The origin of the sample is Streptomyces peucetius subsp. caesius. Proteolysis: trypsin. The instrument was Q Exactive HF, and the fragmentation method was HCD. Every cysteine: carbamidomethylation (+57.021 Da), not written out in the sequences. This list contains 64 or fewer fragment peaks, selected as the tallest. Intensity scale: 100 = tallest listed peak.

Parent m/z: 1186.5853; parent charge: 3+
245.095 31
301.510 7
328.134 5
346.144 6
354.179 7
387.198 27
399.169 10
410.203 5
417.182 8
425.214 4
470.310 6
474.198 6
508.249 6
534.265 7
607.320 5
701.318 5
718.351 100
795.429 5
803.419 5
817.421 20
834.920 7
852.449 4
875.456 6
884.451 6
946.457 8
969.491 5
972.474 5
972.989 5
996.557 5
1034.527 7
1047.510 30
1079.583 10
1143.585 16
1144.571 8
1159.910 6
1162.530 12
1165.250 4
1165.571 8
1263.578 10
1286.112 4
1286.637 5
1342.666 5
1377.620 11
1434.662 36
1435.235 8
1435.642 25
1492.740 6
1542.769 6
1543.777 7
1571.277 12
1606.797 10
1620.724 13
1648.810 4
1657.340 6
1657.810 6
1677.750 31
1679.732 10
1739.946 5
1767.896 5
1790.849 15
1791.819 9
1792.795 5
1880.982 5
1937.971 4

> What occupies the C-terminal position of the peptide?
Arginine, i.e. R.

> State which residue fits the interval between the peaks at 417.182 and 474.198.
Spacing 57.016 -> glycine (G), residue mass 57.021.

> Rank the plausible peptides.
M(+15.99)PTAGTDALLRPGAQATVIGWGNTDTEVPSFPDR, 99%

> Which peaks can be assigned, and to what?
{"245.095": "b2", "328.134": "b3-H2O", "346.144": "b3", "354.179": "int PGAQ", "387.198": "y3", "399.169": "b4-H2O", "410.203": "b5-CH4SO", "417.182": "b4", "425.214": "int PGAQA", "474.198": "b5", "534.265": "y4", "701.318": "y6-NH3", "718.351": "y6", "817.421": "y7", "834.920": "b17^2+", "875.456": "b18-H2O^2+", "884.451": "b18^2+", "946.457": "y8", "969.491": "b20^2+", "1047.510": "y9", "1079.583": "b11-CH4SO", "1143.585": "b11", "1162.530": "y10", "1165.250": "precursor-CH4SO^3+", "1263.578": "y11", "1286.112": "y24^2+", "1342.666": "y25^2+", "1377.620": "y12", "1434.662": "y13", "1542.769": "y29^2+", "1571.277": "y30^2+", "1606.797": "y31^2+", "1620.724": "y14", "1648.810": "y32-NH3^2+", "1657.340": "y32^2+", "1677.750": "y15", "1767.896": "b18", "1790.849": "y16", "1880.982": "b19"}

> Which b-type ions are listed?
b2, b3, b4, b5, b11, b17, b18, b19 and b20.

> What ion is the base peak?
m/z 718.351 is y6: the last 6 residues (PSFPDR), charge 1+.

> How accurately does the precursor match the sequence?
By calculation the m/z is 1186.5825, which means an error of +2.4 ppm.